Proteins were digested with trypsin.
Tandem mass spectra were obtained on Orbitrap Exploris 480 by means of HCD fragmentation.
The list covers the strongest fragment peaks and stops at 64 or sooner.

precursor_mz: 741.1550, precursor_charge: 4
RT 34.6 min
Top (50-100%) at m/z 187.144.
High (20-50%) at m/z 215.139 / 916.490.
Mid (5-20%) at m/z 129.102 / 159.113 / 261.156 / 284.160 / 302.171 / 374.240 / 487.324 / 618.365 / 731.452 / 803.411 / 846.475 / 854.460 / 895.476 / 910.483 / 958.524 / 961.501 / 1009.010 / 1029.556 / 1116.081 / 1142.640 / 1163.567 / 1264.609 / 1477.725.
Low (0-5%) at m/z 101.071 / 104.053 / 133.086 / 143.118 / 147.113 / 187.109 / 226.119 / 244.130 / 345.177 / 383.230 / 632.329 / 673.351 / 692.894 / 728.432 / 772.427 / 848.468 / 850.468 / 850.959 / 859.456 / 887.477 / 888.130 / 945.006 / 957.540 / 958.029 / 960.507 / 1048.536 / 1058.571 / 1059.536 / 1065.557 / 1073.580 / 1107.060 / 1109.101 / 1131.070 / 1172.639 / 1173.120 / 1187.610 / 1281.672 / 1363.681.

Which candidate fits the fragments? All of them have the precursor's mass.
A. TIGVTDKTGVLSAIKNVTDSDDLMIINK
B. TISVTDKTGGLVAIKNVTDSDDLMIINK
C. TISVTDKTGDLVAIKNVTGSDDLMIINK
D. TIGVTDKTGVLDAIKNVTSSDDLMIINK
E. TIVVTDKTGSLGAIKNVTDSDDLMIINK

B

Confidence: 99%
Peaks accounted for: Imm-M at 104.053 | y1-H2O at 129.102 | y1 at 147.113 | int SV-CO at 159.113 | int SV at 187.109 | a2 at 187.144 | b2 at 215.139 | y2-NH3 at 244.130 | y2 at 261.156 | b3-H2O at 284.160 | b3 at 302.171 | int TDK at 345.177 | y3 at 374.240 | b4-H2O at 383.230 | y4 at 487.324 | y5 at 618.365 | y6 at 731.452 | y14^2 at 803.411 | y7 at 846.475 | y15-H2O^2 at 850.959 | y24^3 at 854.460 | y25^3 at 887.477 | y16^2 at 895.476 | y26^3 at 916.490 | y17^2 at 945.006 | b19^2 at 957.540 | b10 at 960.507 | y8 at 961.501 | y9 at 1048.536 | b21^2 at 1058.571 | b11 at 1073.580 | b22-H2O^2 at 1107.060 | y21^2 at 1109.101 | b22^2 at 1116.081 | y10 at 1163.567 | b12 at 1172.639 | y11 at 1264.609 | y12 at 1363.681 | y13 at 1477.725